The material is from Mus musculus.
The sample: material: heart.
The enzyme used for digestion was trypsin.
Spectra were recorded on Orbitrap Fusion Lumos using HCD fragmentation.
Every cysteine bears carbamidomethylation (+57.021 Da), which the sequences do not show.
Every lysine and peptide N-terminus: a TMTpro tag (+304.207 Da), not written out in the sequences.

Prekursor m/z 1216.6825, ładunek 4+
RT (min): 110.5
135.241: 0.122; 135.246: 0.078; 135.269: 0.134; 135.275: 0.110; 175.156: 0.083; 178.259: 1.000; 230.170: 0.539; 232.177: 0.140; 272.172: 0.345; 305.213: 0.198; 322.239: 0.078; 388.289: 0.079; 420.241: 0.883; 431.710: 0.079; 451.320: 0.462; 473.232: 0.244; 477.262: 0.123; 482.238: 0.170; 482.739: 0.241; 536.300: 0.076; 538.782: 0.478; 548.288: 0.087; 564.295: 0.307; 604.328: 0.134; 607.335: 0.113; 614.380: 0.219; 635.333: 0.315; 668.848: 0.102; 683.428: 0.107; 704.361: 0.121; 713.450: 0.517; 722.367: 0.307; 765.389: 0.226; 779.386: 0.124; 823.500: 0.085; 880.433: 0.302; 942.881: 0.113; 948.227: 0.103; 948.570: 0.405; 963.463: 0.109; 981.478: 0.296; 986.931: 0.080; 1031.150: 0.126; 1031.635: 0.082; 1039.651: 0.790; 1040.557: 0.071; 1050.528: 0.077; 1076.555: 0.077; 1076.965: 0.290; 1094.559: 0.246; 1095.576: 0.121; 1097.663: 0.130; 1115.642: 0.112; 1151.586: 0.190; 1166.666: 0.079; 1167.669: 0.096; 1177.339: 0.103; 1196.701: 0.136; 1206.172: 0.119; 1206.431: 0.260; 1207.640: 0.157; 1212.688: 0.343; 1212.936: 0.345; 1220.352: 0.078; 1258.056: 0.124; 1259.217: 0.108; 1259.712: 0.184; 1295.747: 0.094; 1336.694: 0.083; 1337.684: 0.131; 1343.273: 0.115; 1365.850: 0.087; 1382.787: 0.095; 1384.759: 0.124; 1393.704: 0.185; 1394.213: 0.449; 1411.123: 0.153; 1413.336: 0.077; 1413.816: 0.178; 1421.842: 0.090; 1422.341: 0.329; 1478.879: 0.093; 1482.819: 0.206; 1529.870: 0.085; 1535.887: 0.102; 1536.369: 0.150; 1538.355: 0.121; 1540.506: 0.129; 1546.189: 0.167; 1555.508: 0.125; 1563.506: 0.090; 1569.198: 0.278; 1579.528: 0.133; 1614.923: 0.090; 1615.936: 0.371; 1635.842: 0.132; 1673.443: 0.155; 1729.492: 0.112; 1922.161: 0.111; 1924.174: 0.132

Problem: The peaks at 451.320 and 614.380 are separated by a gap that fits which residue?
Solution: Gap of 163.060 observed, consistent with residue mass 163.063 for tyrosine (Y).

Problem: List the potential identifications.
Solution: {"DGSASGTTLLEALDCILPPTRPTDKPLRLPLQDVYK": "secure"}

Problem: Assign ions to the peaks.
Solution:
420.241 → b1
1039.651 → y12++
713.450 → y3
451.320 → y1
1394.213 → b24++ isotope
635.333 → b4
564.295 → b3
722.367 → b5
880.433 → b7
981.478 → b8
1076.965 → y22+++
1094.559 → b9
614.380 → y2
305.213 → tag ion
1393.704 → b24++
1207.640 → b10
1635.842 → b14
1031.150 → y12-NH3++
779.386 → b6
477.262 → b2
704.361 → b5-H2O
607.335 → a4
963.463 → b8-H2O
948.227 → y19+++
1167.669 → y7 isotope
1421.842 → y19++
1614.923 → y22++
823.500 → y11++
1336.694 → b11
1166.666 → y7
1076.555 → b9-H2O
1413.336 → y19-NH3++
536.300 → a3

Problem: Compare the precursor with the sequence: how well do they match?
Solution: Expected m/z 1216.6832; deviation -0.6 ppm.

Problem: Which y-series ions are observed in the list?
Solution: y1, y2, y3, y7, y11, y12, y19 and y22.